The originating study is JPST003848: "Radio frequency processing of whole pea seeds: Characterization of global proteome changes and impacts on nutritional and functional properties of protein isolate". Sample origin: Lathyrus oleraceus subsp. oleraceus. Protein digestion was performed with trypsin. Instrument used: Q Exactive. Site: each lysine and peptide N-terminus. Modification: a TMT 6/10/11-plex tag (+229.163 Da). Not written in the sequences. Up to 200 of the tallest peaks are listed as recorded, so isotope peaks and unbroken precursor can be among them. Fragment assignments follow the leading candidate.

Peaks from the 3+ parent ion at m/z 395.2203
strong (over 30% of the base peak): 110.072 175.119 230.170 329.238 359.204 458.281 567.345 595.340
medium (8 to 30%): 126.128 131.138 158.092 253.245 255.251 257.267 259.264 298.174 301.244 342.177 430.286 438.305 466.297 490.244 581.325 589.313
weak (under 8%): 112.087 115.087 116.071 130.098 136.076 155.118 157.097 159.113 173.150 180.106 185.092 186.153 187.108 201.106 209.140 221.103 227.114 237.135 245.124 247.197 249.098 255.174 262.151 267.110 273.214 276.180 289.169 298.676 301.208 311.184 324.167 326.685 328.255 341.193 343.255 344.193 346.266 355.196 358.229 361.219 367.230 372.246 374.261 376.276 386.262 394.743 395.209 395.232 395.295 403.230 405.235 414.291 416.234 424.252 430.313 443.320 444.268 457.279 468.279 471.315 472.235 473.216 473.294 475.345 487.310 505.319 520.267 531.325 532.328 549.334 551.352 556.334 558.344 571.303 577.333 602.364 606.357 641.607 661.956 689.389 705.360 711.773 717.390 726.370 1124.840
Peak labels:
y1: 175.119
y2: 262.151
y3: 359.204
y3^2+: 180.106
y4: 490.244
y5: 589.313
y6: 726.370
b1: 329.238
b2: 458.281
b3: 595.340
b3^2+: 298.174
y1-NH3: 158.092
y2-NH3: 245.124
y3-H2O: 341.193
y3-NH3: 342.177
y4-H2O: 472.235
y4-NH3: 473.216
y5-H2O: 571.303
b3-H2O: 577.333
b3-H2O^2+: 289.169
a1: 301.244
a2: 430.286
a3: 567.345
int(PS-CO): 157.097
int(PS): 185.092
int(HV-CO): 209.140
int(HV): 237.135
int(EH-H2O): 249.098
int(EH): 267.110
imm. H: 110.072
imm. R-NH3: 112.087
intact tag: 230.170
tag reporter: 126.128
tag reporter: 131.138
b3^2+ iso1: 298.676
Possible sequences:
- VEHVMPSR | 99%
PTMs: only the fixed ones | Precursor mass error: +0.7 ppm | Matched intensity: 68% | Bonds covered: 7 of 7